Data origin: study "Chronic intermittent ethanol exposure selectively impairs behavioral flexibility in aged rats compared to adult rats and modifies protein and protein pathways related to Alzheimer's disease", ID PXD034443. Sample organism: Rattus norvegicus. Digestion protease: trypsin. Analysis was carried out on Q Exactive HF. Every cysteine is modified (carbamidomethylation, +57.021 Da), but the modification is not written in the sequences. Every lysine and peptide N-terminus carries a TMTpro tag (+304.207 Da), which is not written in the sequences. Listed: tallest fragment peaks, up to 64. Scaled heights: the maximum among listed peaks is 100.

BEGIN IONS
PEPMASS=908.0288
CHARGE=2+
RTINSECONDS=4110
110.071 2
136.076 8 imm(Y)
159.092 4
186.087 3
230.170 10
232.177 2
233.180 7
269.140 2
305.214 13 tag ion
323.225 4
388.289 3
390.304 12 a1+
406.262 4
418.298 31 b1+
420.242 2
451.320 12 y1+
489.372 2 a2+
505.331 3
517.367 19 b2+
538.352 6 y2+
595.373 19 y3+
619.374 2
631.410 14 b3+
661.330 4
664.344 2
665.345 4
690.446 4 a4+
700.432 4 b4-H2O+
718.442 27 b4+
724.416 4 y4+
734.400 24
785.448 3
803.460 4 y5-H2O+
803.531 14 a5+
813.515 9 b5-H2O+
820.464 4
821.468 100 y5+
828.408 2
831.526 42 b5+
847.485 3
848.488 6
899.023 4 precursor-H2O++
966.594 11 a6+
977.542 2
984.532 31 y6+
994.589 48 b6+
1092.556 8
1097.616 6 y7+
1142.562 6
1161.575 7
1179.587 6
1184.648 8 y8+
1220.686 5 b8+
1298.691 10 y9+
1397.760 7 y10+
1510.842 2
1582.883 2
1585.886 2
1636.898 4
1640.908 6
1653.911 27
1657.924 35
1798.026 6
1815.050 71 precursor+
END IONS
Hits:
  LVNSLYPEGSK [99%]
Modifications: only the fixed ones
Elemental formula: C70[13C]14H137N15[15N]4O24
Calculated mass: 1814.0435 Da
Bond coverage: 10 of 10
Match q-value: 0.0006